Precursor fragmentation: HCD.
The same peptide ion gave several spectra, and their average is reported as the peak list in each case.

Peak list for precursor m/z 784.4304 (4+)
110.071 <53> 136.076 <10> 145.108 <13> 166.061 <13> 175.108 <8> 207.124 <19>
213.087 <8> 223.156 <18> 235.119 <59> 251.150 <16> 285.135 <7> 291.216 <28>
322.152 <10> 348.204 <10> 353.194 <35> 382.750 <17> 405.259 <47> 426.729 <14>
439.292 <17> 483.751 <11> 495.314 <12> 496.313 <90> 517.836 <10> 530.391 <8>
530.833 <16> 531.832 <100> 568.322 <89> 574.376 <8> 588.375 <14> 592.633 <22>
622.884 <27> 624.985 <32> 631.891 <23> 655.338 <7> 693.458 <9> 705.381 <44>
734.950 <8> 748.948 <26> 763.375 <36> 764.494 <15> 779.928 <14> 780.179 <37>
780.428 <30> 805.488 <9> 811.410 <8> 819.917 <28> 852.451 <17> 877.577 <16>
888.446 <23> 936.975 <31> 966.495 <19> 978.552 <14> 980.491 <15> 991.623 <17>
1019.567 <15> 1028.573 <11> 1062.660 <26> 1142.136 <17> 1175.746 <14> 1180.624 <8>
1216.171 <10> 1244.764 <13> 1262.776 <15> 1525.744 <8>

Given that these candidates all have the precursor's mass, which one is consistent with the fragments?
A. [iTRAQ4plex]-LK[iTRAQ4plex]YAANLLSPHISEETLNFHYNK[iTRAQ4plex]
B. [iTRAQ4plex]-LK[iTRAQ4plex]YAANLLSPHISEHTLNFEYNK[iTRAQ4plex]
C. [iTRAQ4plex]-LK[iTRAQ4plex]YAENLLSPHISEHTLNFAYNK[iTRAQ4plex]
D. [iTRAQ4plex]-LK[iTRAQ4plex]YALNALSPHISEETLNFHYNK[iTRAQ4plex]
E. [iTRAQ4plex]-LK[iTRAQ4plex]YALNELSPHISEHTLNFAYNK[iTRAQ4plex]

D = [iTRAQ4plex]-LK[iTRAQ4plex]YALNALSPHISEETLNFHYNK[iTRAQ4plex]. Matches (b and y ions) = 33 for A, 24 for B, 7 for C, 37 for D and 11 for E.

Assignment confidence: 0.99
Ions assigned: b7^2+ (531.832), b6^2+ (496.313), y3 (568.322), internal-PH (235.119), imm H (110.071), y2 (405.259), y4 (705.381), prec-NH3^4+ (780.179), y11^2+ (763.375), y4^2+ (353.194), y14^3+ (624.985), y14^2+ (936.975), prec-NH3^4+ isotope (780.428), y1 (291.216), y12^2+ (819.917), b9-H2O^2+ (622.884), b7 (1062.660), b11^2+ (748.948), y13^2+ (888.446), b9^2+ (631.891), y13^3+ (592.633), internal-PH-CO (207.124), y6 (966.495), internal-HI-CO (223.156), y5 (852.451), b18^2+ (1142.136), b5^2+ (439.292), b6 (991.623), b4^2+ (382.750), b5 (877.577), internal-HI (251.150), b9 (1262.776), y15^2+ (980.491), b4 (764.494), b16-H2O^2+ (1019.567), b8 (1175.746), prec-H2O^4+ (779.928), y5^2+ (426.729), b8^2+ (588.375), b9-H2O (1244.764), cleaved tag (145.108), y6^2+ (483.751), b16^2+ (1028.573), imm Y (136.076), internal-SPH (322.152), internal-PHI (348.204), b3 (693.458), b12^2+ (805.488), b2 (530.391), y8 (1180.624), y11 (1525.744), y12-NH3^2+ (811.410), y9^2+ (655.338), internal-FH (285.135)